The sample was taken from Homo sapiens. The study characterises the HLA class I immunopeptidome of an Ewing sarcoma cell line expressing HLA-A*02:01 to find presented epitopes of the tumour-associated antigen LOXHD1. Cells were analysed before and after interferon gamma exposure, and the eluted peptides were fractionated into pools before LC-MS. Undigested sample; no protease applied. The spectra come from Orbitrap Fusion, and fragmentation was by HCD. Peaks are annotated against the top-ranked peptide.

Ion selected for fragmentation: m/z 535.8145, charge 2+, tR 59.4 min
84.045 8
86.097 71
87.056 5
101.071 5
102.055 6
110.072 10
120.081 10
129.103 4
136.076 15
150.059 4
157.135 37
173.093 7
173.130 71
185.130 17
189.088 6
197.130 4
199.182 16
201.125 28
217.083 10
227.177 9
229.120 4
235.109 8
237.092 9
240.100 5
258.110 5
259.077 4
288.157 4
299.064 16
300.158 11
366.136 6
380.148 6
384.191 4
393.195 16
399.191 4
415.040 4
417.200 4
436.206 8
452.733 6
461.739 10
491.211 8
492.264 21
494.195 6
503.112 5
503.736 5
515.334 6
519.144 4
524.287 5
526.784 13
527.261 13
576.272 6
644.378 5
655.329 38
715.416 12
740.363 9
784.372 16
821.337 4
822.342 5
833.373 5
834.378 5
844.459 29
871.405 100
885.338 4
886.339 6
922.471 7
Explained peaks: y4 = 515.334, y5 +E = 644.378, y6 +A = 715.416, y7 +E = 844.459, b2 +LL = 227.177, a2 = 199.182, Imm-E-H2O = 84.045, Imm-L/I = 86.097, Imm-Q = 101.071, Imm-E = 102.055
Best hit: LLEAEVRQL
Conf.: 0.98
Modified residues: none
Bonds covered: 4 of 8
Stretches of unproven order: V6-L9
Another precursor seems to contribute: SLSEYVSRM/2 at m/z 536.26, with y1 = 150.059, b2 = 201.125, b3 = 288.157, y3 = 393.195, b4 = 417.200, y4 = 492.264, y5 = 655.329, y6 = 784.372, y7 = 871.405, b8 = 922.471